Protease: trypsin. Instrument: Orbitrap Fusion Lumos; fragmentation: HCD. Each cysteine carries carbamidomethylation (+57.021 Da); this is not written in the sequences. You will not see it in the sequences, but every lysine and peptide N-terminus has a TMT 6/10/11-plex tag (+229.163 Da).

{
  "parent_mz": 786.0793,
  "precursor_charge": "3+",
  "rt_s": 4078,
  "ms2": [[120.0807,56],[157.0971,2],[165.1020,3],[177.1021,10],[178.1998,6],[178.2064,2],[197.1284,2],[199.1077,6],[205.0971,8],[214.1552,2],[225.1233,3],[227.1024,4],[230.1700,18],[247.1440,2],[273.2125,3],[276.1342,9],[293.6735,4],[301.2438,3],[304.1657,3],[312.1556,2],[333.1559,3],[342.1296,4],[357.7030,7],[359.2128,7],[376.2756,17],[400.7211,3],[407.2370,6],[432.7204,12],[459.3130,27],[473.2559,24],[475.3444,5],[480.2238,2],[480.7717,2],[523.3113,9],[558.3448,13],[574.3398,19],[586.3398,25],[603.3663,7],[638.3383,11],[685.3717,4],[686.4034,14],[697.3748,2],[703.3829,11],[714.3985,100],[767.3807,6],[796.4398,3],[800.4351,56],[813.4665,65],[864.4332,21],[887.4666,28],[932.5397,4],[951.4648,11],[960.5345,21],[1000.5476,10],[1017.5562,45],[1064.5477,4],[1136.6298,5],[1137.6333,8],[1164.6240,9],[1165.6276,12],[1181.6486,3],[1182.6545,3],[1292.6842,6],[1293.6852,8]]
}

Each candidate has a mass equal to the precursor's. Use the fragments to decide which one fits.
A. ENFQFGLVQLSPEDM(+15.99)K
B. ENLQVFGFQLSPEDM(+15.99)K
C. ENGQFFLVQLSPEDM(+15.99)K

ENLQVFGFQLSPEDM(+15.99)K, labeled B.

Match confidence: 0.99
Explained peaks: Imm-F 120.0807, int FG-CO 177.1021, int PE-CO 199.1077, int FG 205.0971, int PE 227.1024, cleaved tag 230.1700, int VF 247.1440, int FQ 276.1342, int VFG 304.1657, int GFQ 333.1559, int PED 342.1296, b1 359.2128, y1 376.2756, y5-CH4SO 2+ 400.7211, y5 2+ 432.7204, y2-CH4SO 459.3130, b2 473.2559, int FGFQ 480.2238, y2 523.3113, a3 558.3448, y3-CH4SO 574.3398, b3 586.3398, y3 638.3383, a4 686.4034, b4-NH3 697.3748, y4-CH4SO 703.3829, b4 714.3985, y4 767.3807, b5-NH3 796.4398, y5-CH4SO 800.4351, b5 813.4665, y5 864.4332, y6-CH4SO 887.4666, a6 932.5397, y6 951.4648, b6 960.5345, y7-CH4SO 1000.5476, b7 1017.5562, y7 1064.5477, a8 1136.6298, a8 13C 1137.6333, b8 1164.6240, b8 13C 1165.6276, b9 1292.6842, b9 13C 1293.6852